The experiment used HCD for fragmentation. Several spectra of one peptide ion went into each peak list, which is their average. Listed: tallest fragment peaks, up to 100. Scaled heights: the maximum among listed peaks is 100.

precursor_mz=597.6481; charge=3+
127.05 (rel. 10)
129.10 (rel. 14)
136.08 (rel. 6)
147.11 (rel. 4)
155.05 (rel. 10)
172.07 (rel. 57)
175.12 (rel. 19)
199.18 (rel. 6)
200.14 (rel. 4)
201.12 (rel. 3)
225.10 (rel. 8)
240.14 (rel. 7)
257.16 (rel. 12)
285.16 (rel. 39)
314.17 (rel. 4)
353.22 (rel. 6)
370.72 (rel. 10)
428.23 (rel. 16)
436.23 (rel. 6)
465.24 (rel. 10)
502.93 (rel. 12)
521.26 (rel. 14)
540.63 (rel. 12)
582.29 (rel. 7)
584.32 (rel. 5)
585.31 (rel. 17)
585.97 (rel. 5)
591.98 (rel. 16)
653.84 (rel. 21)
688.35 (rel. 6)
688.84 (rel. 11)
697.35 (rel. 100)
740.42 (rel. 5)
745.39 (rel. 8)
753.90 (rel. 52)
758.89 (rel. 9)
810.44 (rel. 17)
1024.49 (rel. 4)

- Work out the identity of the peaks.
  - y1+, 175.12
- y4+, 584.32
- y5+, 740.42
- y5++, 370.72
- y6++, 428.23
- y8++, 521.26
- y9++, 585.31
- y10++, 653.84
- y11++, 697.35
- y12++, 753.90
- y12+++, 502.93
- y13++, 810.44
- y13+++, 540.63
- b2+, 172.07
- b3+, 285.16
- y8-NH3+, 1024.49
- y11-H2O++, 688.35
- y11-NH3++, 688.84
- y12-NH3++, 745.39
- b2-NH3+, 155.05
- a3+, 257.16
- p-NH3+++, 591.98
- internal-IS, 201.12
- internal-SH, 225.10
- imm(Y), 136.08

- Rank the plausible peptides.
  GNLISHKGEDRYVFR
Conf.: firm, 99%